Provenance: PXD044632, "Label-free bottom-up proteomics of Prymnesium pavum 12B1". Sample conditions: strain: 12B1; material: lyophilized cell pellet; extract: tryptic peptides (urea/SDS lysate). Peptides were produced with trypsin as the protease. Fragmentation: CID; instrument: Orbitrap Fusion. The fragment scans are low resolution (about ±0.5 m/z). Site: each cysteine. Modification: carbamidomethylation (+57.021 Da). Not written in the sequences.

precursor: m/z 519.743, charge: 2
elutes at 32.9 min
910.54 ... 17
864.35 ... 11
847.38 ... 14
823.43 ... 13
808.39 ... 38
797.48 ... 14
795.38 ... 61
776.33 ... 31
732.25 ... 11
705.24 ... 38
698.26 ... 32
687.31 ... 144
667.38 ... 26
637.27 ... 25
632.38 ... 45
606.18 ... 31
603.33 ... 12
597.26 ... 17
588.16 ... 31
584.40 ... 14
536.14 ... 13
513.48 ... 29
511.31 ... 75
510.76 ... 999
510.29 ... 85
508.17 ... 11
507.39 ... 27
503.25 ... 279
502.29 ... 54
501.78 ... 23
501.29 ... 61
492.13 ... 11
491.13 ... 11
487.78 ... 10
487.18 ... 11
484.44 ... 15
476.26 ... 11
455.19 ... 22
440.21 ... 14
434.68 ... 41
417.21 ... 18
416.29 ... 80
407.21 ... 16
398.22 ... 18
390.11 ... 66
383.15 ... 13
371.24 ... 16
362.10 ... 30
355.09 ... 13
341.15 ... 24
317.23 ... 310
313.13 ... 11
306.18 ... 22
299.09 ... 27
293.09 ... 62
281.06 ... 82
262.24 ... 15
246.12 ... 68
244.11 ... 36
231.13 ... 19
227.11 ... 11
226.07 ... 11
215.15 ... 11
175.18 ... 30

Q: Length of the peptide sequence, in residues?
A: Number of residues: 9.

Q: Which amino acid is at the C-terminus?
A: It is arginine (R).

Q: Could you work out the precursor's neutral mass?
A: Subtract 1.00728 from the m/z and multiply the result by 2: 1037.471 Da.

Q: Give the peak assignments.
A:
y1: 175.18
y2: 246.12
y3: 317.23
y4: 416.29
y5: 503.25
y6: 632.38
y7: 795.38
b2: 244.11
b3-NH3: 390.11
b5-NH3: 606.18
b6-NH3: 705.24
b7-NH3: 776.33
p-H2O++: 510.76
y4 M+1: 417.21

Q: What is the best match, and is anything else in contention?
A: QDYESVAAR
Match confidence: very high

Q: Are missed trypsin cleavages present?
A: No missed sites.